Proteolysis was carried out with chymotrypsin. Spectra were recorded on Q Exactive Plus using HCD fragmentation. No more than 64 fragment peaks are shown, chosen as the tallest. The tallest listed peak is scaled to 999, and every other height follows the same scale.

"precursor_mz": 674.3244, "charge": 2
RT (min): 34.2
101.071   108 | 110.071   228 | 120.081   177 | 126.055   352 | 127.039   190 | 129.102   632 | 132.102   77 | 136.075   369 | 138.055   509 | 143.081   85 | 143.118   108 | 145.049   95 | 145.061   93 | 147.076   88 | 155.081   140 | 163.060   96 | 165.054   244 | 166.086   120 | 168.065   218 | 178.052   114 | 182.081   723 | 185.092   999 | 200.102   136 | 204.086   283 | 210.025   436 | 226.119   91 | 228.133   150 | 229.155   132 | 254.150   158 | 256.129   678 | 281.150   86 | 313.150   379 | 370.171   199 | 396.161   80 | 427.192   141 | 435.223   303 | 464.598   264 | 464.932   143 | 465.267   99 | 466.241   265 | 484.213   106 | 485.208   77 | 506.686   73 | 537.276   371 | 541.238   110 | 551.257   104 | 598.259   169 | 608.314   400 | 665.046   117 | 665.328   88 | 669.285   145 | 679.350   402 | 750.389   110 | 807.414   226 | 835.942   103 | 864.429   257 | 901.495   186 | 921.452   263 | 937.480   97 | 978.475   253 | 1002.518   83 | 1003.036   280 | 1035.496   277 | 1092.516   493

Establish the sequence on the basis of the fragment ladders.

Neutral precursor mass: 1346.634 Da, from m/z 674.3244 at charge 2+.

From a start of water plus a proton (19.018), the y ions read from the C-terminal end:
y1 182.081: +163.063 = Y
y ion 466.241: +284.160 = perhaps Q + R (order unknown)
y ion 537.276: +71.035 = A
y ion 608.314: +71.038 = A
y ion 679.350: +71.036 = A
y ion 750.389: +71.039 = A
y ion 807.414: +57.025 = G
y ion 864.429: +57.015 = G
y ion 921.452: +57.023 = G
y ion 978.475: +57.023 = G
y ion 1035.496: +57.021 = G
y ion 1092.516: +57.020 = G
Taking the last y ion from MH+ leaves 255.13 = a stretch of undetermined residues

Here is the b series, read from the N-terminus and starting from a proton (1.007):
b2 185.092: +184.085 = perhaps P + S (order unknown)
b3 256.129: +71.037 = A
b4 313.150: +57.021 = G
b5 370.171: +57.021 = G
b6 427.192: +57.021 = G
b7 484.213: +57.021 = G
b8 541.238: +57.025 = G
b9 598.259: +57.021 = G

Putting the steps together: {184.085}AGGGGGGAAAA{284.160}Y. This is not a full sequence.

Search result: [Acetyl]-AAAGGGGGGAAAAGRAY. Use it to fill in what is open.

[Acetyl]-AA weighs 184.085, for the gap of 184.085.
GRA weighs 284.160, for the gap of 284.160.
Calculated mass 1346.633 Da; observed 1346.634 Da.

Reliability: near certain
Peak labels:
136.075  Imm-Y
143.081  int(AA)
182.081  y(1)
185.092  b(2)
200.102  int(AAG)
228.133  a(3)
256.129  b(3)
313.150  b(4)
370.171  b(5)
427.192  b(6)
466.241  y(4)
484.213  b(7)
537.276  y(5)
541.238  b(8)
598.259  b(9)
608.314  y(6)
679.350  y(7)
750.389  y(8)
807.414  y(9)
864.429  y(10)
921.452  y(11)
978.475  y(12)
1035.496  y(13)
1092.516  y(14)